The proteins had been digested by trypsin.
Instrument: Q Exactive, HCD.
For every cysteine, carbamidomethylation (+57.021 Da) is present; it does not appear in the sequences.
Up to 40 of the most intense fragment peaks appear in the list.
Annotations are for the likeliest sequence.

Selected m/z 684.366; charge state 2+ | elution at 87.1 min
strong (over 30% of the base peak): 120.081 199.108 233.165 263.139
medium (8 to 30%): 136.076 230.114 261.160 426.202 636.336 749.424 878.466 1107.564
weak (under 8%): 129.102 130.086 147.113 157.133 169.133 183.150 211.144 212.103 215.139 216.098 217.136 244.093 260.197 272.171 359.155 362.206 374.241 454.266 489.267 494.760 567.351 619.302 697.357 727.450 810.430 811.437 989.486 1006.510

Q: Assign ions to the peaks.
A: 147.11 -> y1 | 260.20 -> y2 | 374.24 -> y3 | 489.27 -> y4 | 636.34 -> y5 | 749.42 -> y6 | 878.47 -> y7 | 1006.51 -> y8 | 1107.56 -> y9 | 261.16 -> b2 | 362.21 -> b3 | 619.30 -> b5 | 129.10 -> y1-H2O | 130.09 -> y1-NH3 | 989.49 -> y8-NH3 | 494.76 -> y8-H2O²⁺ | 233.17 -> a2 | 212.10 -> TQ-H2O internal | 215.14 -> LT internal | 230.11 -> TQ internal | 359.16 -> TQE internal | 120.08 -> F immonium

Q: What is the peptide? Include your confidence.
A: FLTQEIFDNLK
Conf.: 99%

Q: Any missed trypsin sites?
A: None.

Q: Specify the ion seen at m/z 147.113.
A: m/z 147.113 is y1: the last residue (K), charge 1+.

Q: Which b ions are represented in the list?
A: b2, b3 and b5.